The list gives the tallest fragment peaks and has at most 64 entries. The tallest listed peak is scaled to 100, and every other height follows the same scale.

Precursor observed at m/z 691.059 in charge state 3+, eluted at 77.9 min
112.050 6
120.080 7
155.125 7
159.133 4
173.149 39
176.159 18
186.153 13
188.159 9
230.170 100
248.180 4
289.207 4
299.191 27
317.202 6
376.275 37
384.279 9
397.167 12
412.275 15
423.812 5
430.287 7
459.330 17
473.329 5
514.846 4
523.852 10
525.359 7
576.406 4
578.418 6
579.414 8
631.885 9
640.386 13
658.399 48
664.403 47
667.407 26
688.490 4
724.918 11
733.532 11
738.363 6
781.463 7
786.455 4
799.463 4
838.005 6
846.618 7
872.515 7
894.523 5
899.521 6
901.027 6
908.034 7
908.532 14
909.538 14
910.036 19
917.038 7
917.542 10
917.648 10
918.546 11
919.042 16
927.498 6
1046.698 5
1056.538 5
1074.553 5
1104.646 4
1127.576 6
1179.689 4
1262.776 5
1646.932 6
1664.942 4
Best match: [+229.1629]-S[+79.9663]LLDASEEAIK[+229.1629]K[+229.1629]
P(correct): 0.99
Elemental formula: C80[13C]12H159N17[15N]3O30P; Share of listed intensity explained: 50%; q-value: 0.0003; Protein's organism: Homo sapiens; Measured neutral mass: 2070.155 Da; Order not shown by the fragments: S6-E7
Labelled peaks: 230.170 [tag ion], 658.399 [prec-98^3], 376.275 [y1], 667.407 [y8^2], 459.330 [y4^2], 412.275 [b2-98], 640.386 [b4-98], 397.167 [b1], 724.918 [y9^2], 733.532 [y2], 917.648 [y4], 523.852 [y5^2], 631.885 [y7^2], 781.463 [y10^2], 846.618 [y3], 525.359 [b3-98], 1127.576 [b9-98], 927.498 [b7-98], 838.005 [y11^2], 738.363 [b4], 1262.776 [y7], 1046.698 [y5], 1056.538 [b8-98], 423.812 [y3^2], 799.463 [b11-98^2], 514.846 [y5-18^2]

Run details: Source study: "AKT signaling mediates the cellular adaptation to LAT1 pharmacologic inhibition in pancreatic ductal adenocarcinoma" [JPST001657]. The sample derives from Homo sapiens. Enzymatic digestion was performed using trypsin. What were the spectra measured on? Q Exactive.